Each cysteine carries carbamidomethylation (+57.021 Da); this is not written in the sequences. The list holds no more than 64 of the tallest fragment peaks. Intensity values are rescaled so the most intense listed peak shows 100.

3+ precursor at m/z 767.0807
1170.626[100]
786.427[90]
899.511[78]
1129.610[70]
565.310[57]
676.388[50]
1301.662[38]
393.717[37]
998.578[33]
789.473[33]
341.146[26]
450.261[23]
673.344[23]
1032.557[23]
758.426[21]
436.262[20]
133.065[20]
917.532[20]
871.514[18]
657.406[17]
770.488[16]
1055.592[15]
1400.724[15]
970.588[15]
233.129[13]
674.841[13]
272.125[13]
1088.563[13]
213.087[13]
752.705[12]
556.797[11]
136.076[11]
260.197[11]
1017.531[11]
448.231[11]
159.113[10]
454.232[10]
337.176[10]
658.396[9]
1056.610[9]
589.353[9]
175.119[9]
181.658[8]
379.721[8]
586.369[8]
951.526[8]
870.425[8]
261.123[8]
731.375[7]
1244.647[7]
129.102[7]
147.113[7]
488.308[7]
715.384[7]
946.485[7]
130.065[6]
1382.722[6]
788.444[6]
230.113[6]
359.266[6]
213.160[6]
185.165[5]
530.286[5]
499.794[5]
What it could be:
1. AGYRPQLIVGDPDQISTEVLK (high)
PTMs: none | Calculated monoisotopic mass: 2298.2220 Da | Mass error: -0.7 ppm | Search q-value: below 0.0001 | Protein: SteA-like C-terminal domain-containing protein (Rv1697, O33198) | Protein positions: 222-242 | Neutral mass: 2298.220 Da | Residues the ladder does not order: A1-R4, P5-Q6
Marked peaks:
ion	m/z
y1-H2O	129.102
imm. Y	136.076
y1	147.113
int(IV-CO)	185.165
int(DP)	213.087
int(IV)	213.160
y2	260.197
int(VGD)	272.125
b6++	337.176
int(PDQ)	341.146
y3	359.266
b7++	393.717
b4	448.231
b8++	450.261
int(PDQI)	454.232
y4	488.308
b9++	499.794
y10-NH3++	556.797
y10++	565.310
y5	589.353
b6	673.344
y6	676.388
a7	758.426
b7	786.427
y7	789.473
a8	871.514
b8	899.511
y8	917.532
a9	970.588
b9	998.578
y9	1032.557
b10	1055.592
y10	1129.610
b11	1170.626
y11	1244.647
y12	1301.662
y13	1400.724

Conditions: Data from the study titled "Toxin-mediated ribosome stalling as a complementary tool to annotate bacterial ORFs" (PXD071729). The sample originates from Mycobacterium tuberculosis H37Rv. The peptides come from proteins digested with trypsin. Instrument of acquisition: Orbitrap Eclipse.